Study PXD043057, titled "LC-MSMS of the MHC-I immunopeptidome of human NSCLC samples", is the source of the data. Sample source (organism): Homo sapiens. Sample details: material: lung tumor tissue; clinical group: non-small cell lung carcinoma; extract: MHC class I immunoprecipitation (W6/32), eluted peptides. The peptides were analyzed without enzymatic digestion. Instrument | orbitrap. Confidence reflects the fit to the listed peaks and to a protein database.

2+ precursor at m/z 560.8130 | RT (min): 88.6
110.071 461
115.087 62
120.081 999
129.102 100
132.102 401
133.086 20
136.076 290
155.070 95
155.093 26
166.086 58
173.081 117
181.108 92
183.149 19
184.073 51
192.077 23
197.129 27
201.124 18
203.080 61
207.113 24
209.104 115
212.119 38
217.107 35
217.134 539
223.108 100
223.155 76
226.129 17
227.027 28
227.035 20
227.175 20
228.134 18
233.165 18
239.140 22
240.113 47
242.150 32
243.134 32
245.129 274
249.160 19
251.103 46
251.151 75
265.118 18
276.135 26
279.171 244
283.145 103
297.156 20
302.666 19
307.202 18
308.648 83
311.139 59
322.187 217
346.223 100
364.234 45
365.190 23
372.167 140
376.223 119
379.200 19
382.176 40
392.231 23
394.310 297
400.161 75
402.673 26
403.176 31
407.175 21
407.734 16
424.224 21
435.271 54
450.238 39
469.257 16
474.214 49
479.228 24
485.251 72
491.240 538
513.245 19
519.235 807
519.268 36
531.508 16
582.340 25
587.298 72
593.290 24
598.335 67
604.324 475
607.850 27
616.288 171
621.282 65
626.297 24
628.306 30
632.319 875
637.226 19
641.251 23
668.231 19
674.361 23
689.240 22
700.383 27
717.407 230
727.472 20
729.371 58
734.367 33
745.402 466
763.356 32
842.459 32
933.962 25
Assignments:
ion	m/z
F immonium	120.081
b5	632.319
b4	519.235
PF-CO internal	217.134
a4	491.240
a5	604.324
b6	745.402
H immonium	110.071
y1	132.102
Y immonium	136.076
PF internal	245.129
y2	279.171
a6	717.407
AHI internal	322.187
YAH internal	372.167
y3	376.223
AH internal	209.104
a2	283.145
AH-CO internal	181.108
HI-CO internal	223.155
HI internal	251.151
YAHI internal	485.251
b2	311.139
AHII internal	435.271
HII internal	364.234
b3	382.176
b7	842.459
II internal	227.175
Best candidate: FYAHIIPFL
How sure: high, 99%
Molecular formula: C59H81N11O11 | Calculated mass: 1119.6117 Da | Mass error: -0.2 ppm | Matched intensity: 72% | Order not shown by the fragments: F1-Y2